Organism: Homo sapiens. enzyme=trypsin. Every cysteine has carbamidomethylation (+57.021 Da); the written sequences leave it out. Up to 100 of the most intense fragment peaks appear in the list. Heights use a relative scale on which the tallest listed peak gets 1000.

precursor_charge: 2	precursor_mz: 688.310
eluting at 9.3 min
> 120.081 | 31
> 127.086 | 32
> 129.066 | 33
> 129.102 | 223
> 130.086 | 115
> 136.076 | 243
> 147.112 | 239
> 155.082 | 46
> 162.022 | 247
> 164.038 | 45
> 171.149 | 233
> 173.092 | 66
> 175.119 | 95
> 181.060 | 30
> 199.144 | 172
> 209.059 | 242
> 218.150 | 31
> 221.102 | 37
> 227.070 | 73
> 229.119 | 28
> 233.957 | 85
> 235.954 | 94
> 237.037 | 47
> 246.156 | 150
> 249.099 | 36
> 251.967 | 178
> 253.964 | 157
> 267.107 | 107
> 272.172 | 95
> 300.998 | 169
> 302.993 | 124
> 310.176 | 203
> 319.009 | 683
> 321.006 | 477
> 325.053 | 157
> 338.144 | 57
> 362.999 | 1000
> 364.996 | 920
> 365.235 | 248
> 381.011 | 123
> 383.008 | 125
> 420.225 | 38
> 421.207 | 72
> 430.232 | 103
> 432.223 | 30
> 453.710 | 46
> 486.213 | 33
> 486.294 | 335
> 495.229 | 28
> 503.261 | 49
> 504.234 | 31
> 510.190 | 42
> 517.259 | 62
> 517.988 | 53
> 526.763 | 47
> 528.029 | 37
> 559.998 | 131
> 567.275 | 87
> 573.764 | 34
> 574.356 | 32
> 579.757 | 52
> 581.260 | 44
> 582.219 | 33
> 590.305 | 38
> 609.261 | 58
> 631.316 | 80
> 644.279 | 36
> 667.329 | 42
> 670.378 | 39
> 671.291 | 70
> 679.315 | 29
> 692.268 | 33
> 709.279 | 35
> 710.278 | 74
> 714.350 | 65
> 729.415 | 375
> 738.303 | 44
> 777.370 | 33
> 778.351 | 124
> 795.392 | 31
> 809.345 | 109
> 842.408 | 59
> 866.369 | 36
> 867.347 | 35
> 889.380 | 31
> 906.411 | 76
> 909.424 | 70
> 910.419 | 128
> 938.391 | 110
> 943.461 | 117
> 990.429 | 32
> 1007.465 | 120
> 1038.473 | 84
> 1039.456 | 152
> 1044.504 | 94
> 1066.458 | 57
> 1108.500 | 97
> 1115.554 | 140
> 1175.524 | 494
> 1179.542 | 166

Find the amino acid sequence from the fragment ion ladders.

The precursor sits at m/z 688.310 with charge 2+, so the neutral mass is 1374.605 Da.

Stepping through the y ions from the C-terminus, beginning from water plus a proton (19.018):
y1 147.112: +128.094 = K
y2 310.176: +163.064 = Y
y4 567.275: +257.099 = perhaps A + W, or C(+57.02) + P, or E + Q (order unknown)
y ion 909.424: +342.149 = a stretch of undetermined residues
y ion 1038.473: +129.049 = E
y ion 1175.524: +137.051 = H
Delta mass, final y ion to intact peptide (MH+): 200.09 = perhaps A + E (order unknown)

The b ladder begins at 1.007 (a proton) and is read from the N-terminus:
b ion 338.144: +337.137 = a stretch of undetermined residues
b ion 582.219: +244.075 = perhaps D + E, or M(+15.99) + P (order unknown)
b ion 710.278: +128.059 = Q
b ion 809.345: +99.067 = V
b ion 938.391: +129.046 = E
b ion 1066.458: +128.067 = Q
Difference between MH+ less water and the last b ion: 291.14 = perhaps K + Y (order unknown)

Between the cleavages of b 582.219 and y 909.424, by the precursor mass: 115.02 = D

That gives [200.09]HEDQVEQYK; these steps do not settle the rest.

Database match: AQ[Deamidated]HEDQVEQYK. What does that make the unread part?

The gap of 200.09 is AQ[Deamidated], calculated 200.080.
The whole peptide comes to 1374.605 Da, against 1374.605 measured.

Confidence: fairly confident, 95%
What each peak is: 129.102 is y1-H2O+ | 130.086 is y1-NH3+ | 136.076 is Imm-Y | 147.112 is y1+ | 173.092 is a2+ | 310.176 is y2+ | 338.144 is b3+ | 420.225 is y3-H2O+ | 421.207 is y3-NH3+ | 567.275 is y4+ | 579.757 is y9-NH3++ | 582.219 is b5+ | 644.279 is y10-NH3++ | 679.315 is parent-H2O++ | 692.268 is b6-H2O+ | 710.278 is b6+ | 777.370 is y6-NH3+ | 809.345 is b7+ | 909.424 is y7+ | 938.391 is b8+ | 1038.473 is y8+ | 1066.458 is b9+ | 1175.524 is y9+